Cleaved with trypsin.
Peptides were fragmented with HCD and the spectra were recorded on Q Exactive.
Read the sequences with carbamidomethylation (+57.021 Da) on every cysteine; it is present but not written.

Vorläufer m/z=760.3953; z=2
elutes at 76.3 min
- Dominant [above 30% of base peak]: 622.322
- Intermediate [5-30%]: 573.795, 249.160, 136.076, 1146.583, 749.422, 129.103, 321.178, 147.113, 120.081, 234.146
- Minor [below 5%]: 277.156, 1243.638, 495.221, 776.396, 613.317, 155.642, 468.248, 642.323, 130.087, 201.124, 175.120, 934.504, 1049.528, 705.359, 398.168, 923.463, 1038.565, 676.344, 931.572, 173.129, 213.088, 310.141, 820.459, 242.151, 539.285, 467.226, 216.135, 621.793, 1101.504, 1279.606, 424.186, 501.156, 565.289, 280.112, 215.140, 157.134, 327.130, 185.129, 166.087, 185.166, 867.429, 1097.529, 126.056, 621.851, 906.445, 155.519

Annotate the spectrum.
147.113 = y1 | 234.146 = y2 | 321.178 = y3 | 468.248 = y4 | 539.285 = y5 | 749.422 = y7 | 820.459 = y8 | 934.504 = y9 | 1049.528 = y10 | 1146.583 = y11 | 573.795 = y11^2+ | 1243.638 = y12 | 622.322 = y12^2+ | 277.156 = b2 | 129.103 = y1-H2O | 130.087 = y1-NH3 | 216.135 = y2-H2O | 613.317 = y12-H2O^2+ | 249.160 = a2 | 157.134 = internal LA-CO | 185.129 = internal LA | 213.088 = internal PD | 310.141 = internal PPD | 327.130 = internal PDN | 398.168 = internal PDNA | 424.186 = internal PPDN | 495.221 = internal PPDNA | 120.081 = Imm-F | 136.076 = Imm-Y

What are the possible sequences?
LYPPDNAPLAFSSK
Probability correct: 0.99

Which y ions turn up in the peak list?
y1, y2, y3, y4, y5, y7, y8, y9, y10, y11 and y12.

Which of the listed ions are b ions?
b2.

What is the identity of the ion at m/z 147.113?
m/z 147.113 is labelled y1, which refers to the last residue (K), charge 1+.